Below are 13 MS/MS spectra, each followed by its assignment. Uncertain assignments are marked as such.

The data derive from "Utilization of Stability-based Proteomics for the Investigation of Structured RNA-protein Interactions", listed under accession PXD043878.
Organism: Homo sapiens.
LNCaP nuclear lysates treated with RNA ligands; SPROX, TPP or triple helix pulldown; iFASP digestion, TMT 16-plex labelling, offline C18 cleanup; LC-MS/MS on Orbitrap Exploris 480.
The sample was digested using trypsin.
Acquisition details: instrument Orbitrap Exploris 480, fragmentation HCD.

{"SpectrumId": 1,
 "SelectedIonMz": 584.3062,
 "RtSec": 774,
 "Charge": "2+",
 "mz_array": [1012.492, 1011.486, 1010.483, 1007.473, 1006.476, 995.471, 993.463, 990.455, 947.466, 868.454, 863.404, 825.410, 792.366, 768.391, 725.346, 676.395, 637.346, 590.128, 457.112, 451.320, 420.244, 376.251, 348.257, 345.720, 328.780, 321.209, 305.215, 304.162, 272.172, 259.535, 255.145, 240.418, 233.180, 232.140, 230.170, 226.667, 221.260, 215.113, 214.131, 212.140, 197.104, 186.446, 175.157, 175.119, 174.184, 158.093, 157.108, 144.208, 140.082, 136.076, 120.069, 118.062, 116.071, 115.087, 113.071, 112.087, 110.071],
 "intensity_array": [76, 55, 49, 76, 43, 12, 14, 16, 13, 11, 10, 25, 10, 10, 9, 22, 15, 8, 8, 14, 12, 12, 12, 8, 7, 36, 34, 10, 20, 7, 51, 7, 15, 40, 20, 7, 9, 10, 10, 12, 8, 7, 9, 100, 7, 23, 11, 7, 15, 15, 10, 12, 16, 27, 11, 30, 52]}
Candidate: [+304.2071]-ASSSMGAPR
Probability correct: 0.85
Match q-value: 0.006
Measured neutral mass: 1166.598 Da
Identified fragments: {"112.087": "imm R-NH3", "157.108": "y1-H2O", "158.093": "y1-NH3", "175.119": "y1", "255.145": "y2-NH3", "272.172": "y2", "305.215": "intact tag", "348.257": "a1", "376.251": "b1", "637.346": "b4", "768.391": "b5", "792.366": "y8", "825.410": "b6"}

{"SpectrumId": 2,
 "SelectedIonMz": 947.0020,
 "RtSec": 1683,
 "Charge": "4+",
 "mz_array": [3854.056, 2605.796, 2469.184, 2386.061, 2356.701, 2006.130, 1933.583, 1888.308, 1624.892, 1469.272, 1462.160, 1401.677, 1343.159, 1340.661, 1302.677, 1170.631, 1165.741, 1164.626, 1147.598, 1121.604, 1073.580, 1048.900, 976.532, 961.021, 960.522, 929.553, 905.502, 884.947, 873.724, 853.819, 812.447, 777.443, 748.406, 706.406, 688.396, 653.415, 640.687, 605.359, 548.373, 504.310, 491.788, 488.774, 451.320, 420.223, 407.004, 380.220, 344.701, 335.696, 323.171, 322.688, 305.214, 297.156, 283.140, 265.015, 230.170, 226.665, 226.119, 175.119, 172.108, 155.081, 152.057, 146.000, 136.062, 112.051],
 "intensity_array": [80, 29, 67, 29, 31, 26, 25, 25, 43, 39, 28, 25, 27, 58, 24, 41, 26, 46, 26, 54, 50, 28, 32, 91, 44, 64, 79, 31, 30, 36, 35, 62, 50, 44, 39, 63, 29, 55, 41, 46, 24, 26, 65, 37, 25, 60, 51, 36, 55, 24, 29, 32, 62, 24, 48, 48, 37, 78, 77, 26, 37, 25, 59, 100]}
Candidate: no reliable match
Measured neutral mass: 3783.979 Da

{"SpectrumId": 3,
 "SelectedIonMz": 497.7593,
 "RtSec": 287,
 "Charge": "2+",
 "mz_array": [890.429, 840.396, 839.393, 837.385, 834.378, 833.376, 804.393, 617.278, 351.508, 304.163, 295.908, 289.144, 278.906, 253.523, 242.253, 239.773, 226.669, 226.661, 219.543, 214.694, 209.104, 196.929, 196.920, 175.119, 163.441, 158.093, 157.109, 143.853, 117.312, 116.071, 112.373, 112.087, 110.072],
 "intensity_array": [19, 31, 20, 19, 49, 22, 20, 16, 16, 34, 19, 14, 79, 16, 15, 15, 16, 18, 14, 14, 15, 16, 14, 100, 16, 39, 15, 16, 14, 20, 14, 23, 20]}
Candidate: no confident match
Measured neutral mass: 993.504 Da

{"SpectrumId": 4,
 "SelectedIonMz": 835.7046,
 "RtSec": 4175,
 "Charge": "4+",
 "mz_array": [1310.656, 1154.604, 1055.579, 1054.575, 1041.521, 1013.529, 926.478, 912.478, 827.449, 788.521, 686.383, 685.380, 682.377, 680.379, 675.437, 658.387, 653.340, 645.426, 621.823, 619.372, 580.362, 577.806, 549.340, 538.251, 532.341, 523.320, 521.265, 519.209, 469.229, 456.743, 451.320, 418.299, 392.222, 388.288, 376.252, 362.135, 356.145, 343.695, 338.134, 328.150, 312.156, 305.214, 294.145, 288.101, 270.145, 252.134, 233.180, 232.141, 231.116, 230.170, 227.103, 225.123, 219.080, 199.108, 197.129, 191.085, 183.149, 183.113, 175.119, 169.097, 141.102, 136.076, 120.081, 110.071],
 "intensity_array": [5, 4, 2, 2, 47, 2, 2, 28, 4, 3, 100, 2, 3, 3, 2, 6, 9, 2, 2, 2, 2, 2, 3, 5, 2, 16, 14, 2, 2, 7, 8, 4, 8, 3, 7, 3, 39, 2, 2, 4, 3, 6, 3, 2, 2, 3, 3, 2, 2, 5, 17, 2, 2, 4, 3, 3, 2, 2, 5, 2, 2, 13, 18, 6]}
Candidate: no reliable match
Measured neutral mass: 3338.789 Da

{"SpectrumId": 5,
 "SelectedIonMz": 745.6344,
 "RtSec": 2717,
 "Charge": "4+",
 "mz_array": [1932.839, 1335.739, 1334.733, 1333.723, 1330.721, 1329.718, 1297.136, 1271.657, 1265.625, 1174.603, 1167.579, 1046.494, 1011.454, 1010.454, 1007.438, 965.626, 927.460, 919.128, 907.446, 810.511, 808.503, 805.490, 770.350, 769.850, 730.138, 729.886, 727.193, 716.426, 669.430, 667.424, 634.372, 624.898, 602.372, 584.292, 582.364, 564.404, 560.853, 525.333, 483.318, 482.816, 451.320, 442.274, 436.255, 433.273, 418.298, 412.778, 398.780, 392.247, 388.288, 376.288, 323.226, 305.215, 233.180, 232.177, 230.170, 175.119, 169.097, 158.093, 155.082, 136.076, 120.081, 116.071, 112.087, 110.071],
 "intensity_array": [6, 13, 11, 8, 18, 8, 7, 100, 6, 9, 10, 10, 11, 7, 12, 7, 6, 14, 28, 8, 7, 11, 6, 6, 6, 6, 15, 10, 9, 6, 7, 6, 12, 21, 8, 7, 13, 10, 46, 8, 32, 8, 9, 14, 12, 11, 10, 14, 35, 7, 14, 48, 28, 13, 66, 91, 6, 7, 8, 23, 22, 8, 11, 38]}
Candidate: not identified
Measured neutral mass: 2978.508 Da

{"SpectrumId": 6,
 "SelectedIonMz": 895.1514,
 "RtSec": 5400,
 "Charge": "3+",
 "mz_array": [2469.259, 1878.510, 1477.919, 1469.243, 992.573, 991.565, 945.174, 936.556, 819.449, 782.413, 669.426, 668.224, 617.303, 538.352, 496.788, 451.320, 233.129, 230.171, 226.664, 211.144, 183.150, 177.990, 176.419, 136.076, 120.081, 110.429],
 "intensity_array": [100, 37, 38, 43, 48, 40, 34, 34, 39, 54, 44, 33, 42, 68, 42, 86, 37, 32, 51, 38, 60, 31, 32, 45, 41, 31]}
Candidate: unassigned
Measured neutral mass: 2682.432 Da

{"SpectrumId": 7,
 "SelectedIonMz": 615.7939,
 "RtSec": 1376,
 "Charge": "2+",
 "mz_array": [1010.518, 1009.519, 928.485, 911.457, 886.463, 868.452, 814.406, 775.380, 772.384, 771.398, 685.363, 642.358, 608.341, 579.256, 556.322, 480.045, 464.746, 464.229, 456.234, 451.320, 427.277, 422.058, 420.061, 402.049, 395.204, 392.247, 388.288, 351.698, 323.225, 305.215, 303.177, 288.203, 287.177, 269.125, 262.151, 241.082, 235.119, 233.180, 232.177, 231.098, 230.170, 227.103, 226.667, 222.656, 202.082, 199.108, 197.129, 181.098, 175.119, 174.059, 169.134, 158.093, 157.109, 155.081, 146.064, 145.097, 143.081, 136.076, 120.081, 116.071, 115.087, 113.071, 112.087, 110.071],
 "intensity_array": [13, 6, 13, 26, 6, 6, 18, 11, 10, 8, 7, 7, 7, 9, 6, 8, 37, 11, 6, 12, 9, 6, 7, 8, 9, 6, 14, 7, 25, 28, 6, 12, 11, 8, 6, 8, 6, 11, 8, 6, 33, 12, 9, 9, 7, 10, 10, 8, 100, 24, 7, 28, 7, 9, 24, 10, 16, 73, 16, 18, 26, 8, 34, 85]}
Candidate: [+42.0106]-MEPEEERIR
Probability correct: 0.90
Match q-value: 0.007
Measured neutral mass: 1229.573 Da
Identified fragments: {"112.087": "imm R-NH3", "146.064": "a1", "157.109": "y1-H2O", "158.093": "y1-NH3", "174.059": "b1", "175.119": "y1", "287.177": "y4 2+", "288.203": "y2", "351.698": "y5 2+", "427.277": "y3-NH3", "456.234": "y7-NH3 2+", "464.746": "y7 2+", "556.322": "y4-NH3", "685.363": "y5-NH3", "814.406": "y6-NH3", "911.457": "y7-NH3", "928.485": "y7"}

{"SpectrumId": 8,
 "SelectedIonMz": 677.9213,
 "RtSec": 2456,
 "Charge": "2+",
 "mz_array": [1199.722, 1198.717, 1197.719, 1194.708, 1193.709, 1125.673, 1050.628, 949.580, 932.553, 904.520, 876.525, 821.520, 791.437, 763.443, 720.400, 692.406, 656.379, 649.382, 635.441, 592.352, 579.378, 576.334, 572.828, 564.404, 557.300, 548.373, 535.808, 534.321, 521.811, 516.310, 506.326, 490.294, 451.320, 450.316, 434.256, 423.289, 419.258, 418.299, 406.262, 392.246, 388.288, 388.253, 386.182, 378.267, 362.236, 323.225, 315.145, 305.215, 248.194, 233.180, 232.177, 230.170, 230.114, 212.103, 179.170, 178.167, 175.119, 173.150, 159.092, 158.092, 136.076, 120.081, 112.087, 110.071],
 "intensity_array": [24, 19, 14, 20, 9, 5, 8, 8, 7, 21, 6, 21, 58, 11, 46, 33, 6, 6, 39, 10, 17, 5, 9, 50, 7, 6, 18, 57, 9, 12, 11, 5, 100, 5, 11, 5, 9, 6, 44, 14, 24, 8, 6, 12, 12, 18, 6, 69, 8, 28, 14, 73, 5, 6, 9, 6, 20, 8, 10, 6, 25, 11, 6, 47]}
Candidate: [+304.2071]-AGALCAIK[+304.2071]
Probability correct: 0.25
Other candidates: [+304.2071]-NAPGFLK[+304.2071] (confidence 0.05)
Measured neutral mass: 1353.828 Da
Identified fragments, assuming the first: {"305.215": "intact tag", "451.320": "y1", "490.294": "y7 2+", "564.404": "y2", "635.441": "y3", "692.406": "a5", "720.400": "b5", "763.443": "a6", "791.437": "b6", "876.525": "a7", "904.520": "b7"}

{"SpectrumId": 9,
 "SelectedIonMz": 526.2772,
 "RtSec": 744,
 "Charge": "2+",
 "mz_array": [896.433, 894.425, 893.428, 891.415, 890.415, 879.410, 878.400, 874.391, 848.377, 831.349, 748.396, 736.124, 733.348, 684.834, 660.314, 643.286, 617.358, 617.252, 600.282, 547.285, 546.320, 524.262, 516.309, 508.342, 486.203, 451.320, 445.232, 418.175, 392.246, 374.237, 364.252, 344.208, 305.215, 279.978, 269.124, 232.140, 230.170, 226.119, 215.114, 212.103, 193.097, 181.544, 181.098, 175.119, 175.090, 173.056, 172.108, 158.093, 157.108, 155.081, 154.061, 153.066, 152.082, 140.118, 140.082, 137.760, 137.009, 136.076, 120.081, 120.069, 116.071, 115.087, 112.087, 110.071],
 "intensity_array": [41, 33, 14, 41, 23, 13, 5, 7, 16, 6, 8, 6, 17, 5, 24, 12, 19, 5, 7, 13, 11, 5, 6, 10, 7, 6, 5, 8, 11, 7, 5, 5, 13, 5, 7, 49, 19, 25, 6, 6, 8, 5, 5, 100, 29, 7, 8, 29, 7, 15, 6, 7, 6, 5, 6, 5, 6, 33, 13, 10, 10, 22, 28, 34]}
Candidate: [+304.2071]-SPGAMER
Probability correct: 0.75
Measured neutral mass: 1050.540 Da
Identified fragments: {"112.087": "imm R-NH3", "157.108": "y1-H2O", "158.093": "y1-NH3", "175.119": "y1", "226.119": "internal PGA", "305.215": "intact tag", "364.252": "a1", "392.246": "b1", "418.175": "y3-NH3", "486.203": "internal PGAME", "546.320": "b3", "617.358": "b4", "643.286": "y6-NH3", "660.314": "y6", "748.396": "b5"}

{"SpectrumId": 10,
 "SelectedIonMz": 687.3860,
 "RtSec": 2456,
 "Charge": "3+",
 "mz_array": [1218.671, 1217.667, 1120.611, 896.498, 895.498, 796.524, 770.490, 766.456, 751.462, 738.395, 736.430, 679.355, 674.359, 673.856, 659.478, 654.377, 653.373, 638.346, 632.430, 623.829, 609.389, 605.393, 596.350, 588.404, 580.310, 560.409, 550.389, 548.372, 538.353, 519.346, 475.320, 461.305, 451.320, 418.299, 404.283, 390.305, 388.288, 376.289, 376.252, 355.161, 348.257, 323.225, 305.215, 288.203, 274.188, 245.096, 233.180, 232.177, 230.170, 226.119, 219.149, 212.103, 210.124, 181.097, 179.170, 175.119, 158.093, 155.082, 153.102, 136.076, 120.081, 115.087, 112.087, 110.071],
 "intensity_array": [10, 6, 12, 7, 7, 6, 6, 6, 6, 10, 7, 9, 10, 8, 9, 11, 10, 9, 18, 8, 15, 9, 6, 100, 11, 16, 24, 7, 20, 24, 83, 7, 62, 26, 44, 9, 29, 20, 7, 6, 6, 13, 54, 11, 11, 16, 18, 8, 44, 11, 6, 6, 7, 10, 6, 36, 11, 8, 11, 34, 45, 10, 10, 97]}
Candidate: none found
Measured neutral mass: 2059.136 Da

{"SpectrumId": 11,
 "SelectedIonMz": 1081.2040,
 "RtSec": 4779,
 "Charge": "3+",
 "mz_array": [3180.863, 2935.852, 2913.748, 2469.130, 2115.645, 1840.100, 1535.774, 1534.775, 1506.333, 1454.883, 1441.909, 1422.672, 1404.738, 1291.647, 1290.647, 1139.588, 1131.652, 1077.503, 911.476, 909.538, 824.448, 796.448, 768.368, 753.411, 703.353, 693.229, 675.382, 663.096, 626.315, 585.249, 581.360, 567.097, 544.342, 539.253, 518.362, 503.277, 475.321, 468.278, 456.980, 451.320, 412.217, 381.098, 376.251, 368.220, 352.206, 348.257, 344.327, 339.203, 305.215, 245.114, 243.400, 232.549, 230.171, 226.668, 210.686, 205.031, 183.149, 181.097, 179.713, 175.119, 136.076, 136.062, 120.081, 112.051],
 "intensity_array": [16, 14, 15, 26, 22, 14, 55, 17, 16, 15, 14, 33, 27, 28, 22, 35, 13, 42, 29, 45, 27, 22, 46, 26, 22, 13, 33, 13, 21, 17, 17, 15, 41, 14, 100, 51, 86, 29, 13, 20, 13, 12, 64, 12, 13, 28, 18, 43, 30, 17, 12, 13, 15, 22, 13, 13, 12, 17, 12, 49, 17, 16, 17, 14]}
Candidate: none found
Measured neutral mass: 3240.590 Da

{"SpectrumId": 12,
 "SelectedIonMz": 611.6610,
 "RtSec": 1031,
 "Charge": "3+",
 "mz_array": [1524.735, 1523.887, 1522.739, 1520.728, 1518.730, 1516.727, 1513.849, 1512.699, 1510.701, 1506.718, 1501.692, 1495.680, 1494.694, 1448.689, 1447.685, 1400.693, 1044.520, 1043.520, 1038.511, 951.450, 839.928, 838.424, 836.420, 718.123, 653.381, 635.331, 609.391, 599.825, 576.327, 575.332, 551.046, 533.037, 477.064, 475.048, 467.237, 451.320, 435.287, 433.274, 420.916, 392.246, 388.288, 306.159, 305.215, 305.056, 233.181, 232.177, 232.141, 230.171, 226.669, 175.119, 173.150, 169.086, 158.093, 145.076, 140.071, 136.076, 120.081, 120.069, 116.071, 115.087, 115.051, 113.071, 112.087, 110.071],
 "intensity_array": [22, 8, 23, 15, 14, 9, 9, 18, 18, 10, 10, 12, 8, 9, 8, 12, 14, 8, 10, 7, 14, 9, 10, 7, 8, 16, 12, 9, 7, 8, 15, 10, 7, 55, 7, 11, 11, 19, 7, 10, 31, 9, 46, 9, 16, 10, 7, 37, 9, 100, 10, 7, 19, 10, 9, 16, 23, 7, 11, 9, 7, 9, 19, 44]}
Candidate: unassigned
Measured neutral mass: 1831.961 Da

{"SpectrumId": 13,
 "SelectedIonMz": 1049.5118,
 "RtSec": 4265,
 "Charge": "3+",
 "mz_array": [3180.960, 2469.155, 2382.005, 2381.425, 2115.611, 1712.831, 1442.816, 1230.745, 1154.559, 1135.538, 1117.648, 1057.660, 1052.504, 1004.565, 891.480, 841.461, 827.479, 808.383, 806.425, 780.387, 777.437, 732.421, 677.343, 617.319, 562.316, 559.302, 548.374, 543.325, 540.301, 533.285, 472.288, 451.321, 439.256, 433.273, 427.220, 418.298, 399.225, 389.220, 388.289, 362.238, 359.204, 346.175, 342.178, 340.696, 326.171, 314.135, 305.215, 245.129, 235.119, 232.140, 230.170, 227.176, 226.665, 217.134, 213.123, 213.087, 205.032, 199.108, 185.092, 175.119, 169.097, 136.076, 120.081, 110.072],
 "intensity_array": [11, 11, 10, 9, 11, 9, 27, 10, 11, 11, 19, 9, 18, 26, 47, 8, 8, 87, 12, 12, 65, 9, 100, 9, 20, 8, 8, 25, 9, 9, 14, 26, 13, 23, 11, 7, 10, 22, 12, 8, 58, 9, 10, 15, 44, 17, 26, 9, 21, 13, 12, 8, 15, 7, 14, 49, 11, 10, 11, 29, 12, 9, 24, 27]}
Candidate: no reliable match
Measured neutral mass: 3145.514 Da